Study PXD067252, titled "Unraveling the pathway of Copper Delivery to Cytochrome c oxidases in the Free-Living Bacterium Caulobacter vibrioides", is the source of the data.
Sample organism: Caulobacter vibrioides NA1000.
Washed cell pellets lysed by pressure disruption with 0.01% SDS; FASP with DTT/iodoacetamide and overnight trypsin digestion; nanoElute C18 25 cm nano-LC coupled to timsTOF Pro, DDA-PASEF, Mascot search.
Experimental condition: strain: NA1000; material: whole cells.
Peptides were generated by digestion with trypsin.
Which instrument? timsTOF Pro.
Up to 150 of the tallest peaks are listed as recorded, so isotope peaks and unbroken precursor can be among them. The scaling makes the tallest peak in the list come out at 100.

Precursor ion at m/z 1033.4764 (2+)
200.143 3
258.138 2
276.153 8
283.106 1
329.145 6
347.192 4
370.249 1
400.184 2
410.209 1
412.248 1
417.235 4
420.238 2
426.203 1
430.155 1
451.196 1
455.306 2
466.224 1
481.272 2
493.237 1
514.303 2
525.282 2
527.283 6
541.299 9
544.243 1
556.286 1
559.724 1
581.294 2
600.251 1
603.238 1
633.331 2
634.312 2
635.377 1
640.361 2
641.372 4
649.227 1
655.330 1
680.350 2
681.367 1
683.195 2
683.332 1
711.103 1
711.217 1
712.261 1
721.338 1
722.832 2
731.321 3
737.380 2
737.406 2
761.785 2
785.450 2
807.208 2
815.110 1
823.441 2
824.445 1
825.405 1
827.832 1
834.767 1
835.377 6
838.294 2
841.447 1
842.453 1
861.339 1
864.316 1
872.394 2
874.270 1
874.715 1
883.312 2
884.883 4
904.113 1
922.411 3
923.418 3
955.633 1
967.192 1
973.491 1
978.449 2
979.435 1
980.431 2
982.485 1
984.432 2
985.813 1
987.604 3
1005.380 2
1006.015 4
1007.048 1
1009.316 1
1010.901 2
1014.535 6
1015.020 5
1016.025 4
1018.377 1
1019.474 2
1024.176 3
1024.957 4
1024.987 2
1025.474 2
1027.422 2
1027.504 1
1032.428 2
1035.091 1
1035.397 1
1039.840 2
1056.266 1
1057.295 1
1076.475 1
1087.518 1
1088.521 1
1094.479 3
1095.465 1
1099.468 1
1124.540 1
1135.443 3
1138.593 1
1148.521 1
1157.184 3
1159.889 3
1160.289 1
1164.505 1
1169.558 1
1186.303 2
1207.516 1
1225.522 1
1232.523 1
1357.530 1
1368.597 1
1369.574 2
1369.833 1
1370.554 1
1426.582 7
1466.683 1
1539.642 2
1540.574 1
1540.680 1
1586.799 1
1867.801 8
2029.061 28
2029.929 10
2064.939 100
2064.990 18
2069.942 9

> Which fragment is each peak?
276.153 y2 +Q(deam)K
347.192 y3 +A
634.312 y6 +SEA
721.338 y7 +S
835.377 y9 +GG
922.411 y10 +S
979.435 y11 +G
1094.479 y12 +D
1225.522 y13 +M
1369.574 y15 +GS
1426.582 y16 +G
1539.642 y17 +L
827.832 y18^2 +D
884.883 y19^2 +N
1867.801 y20 +V
527.283 b5
640.361 b6 +L
841.447 b9 +GGS
1087.518 b11 +MD
680.350 b7-NH3
737.380 b8-NH3
823.441 b9-H2O
1024.957 precursor-NH3^2
824.445 b9-H2O 13C
842.453 b9 13C
923.418 y10 13C
1088.521 b11 13C

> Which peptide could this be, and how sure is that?
VVVNDLGGSMDGSGGSSEAAQ(deam)K, probability 0.95

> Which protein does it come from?
Short-chain alcohol dehydrogenase (CCNA_02178, A0A0H3C9R0), residues 35 to 56.

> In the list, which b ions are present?
b5, b6, b9 and b11.

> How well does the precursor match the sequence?
From the calculated m/z, 1033.4708, an error of +5.5 ppm follows.

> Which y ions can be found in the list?
y2, y3, y6, y7, y9, y10, y11, y12, y13, y15, y16, y17, y18, y19 and y20.